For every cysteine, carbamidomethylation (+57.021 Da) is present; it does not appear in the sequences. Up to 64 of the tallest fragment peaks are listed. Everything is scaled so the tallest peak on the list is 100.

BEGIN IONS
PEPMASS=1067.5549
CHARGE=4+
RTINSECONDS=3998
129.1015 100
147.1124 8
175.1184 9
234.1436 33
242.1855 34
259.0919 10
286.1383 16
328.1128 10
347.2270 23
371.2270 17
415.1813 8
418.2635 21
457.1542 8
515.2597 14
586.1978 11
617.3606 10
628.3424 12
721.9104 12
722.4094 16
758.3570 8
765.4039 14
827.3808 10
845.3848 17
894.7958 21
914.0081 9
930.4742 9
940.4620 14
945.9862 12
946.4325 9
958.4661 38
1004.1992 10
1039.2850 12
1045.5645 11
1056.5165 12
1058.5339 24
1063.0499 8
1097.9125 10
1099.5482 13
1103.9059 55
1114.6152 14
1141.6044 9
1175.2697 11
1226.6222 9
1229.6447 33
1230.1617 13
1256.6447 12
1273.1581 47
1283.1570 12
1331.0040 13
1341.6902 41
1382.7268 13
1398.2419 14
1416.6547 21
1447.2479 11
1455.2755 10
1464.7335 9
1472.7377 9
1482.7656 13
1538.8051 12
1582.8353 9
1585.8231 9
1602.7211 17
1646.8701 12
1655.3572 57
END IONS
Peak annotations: 147.1124 is y1 +K, 234.1436 is y2 +S, 347.2270 is y3 +L, 418.2635 is y4 +A, 617.3606 is y6 +AQ, 721.9104 is y12 2+, 914.0081 is y16 2+, 1114.6152 is y20 2+, 1229.6447 is y22 2+ +TE, 1273.1581 is y23 2+ +S, 1341.6902 is y24 2+ +H, 894.7958 is y24 3+, 1398.2419 is y25 2+ +L, 1455.2755 is y26 2+ +N, 1655.3572 is y30 2+, 1103.9059 is y30 3+, 1141.6044 is y31 3+ +L, 1256.6447 is y34 3+ +EES, 1039.2850 is y37 4+ +KEE, 242.1855 is b2 +LK, 371.2270 is b3 +E, 758.3570 is b6 +EEE, 845.3848 is b7 +S, 958.4661 is b8 +L, 1472.7377 is b13, 1585.8231 is b14 +L, 1056.5165 is b28 3+, 1099.5482 is b29 3+ +E, 129.1015 is y1-H2O, 1646.8701 is y30-NH3 2+, 827.3808 is b7-H2O, 940.4620 is b8-H2O, 930.4742 is a8, 1063.0499 is parent-H2O 4+, 259.0919 is int(EE), 515.2597 is int(PGFVN), 628.3424 is int(PGFVNL), 722.4094 is y12 2+ iso1
Match: LKEEEESLPGFVNLHSTETQTAGVIDRWELLQAQALSK
Conf.: firm, 99%
Lower-ranked matches: none found
Modified residues: none; Formula: C188H300N50O63; Organism: Homo sapiens; Observed mass: 4266.190 Da; Order not shown by the fragments: P9-V12, T17-E18, T19-A22, G23-D26, R27-W28, L30-Q32, A33-Q34

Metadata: Organism of origin: Homo sapiens. Recorded for this sample: clinical group: histologically normal; time: fetal; material: heart; extract: basic reversed-phase peptide fractionation; method: basic reversed-phase fractionation, LTQ Orbitrap Elite; fraction: 28. The peptides come from proteins digested with trypsin. Fragmentation used: HCD.